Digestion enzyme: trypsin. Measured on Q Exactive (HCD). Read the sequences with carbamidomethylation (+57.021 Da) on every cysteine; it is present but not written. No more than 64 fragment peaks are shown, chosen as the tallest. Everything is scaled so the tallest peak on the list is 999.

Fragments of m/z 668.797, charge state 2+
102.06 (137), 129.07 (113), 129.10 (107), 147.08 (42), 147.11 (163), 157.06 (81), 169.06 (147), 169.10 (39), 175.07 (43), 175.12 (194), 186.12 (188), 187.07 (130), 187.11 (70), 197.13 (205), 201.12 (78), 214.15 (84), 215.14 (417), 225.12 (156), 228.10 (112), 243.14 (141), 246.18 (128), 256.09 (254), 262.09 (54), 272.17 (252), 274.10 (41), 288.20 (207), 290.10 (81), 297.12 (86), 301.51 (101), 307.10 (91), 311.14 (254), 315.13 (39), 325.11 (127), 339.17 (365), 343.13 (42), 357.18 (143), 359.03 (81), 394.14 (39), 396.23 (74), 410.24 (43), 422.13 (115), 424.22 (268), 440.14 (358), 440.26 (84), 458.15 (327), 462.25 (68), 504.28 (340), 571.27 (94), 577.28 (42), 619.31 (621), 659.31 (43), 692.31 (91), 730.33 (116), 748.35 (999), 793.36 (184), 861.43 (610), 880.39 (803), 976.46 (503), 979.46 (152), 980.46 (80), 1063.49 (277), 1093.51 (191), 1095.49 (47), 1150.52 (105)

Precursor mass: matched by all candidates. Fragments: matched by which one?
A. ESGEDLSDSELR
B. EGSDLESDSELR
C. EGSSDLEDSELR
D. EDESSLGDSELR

The peptide is EGSSDLEDSELR (C).

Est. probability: 99%
Ion assignments: a1 (102.06) | internal SS-CO (147.08) | internal SS-H2O (157.06) | b2-H2O (169.06) | internal SS (175.07) | y1 (175.12) | b2 (187.07) | internal LE-CO (215.14) | internal LE-H2O (225.12) | internal LE (243.14) | b3-H2O (256.09) | b3 (274.10) | y2 (288.20) | internal SSD (290.10) | b4-H2O (343.13) | b5-H2O (458.15) | y4 (504.28) | y5 (619.31) | y6-H2O (730.33) | y6 (748.35) | y7 (861.43) | y8 (976.46) | y9 (1063.49) | y10 (1150.52)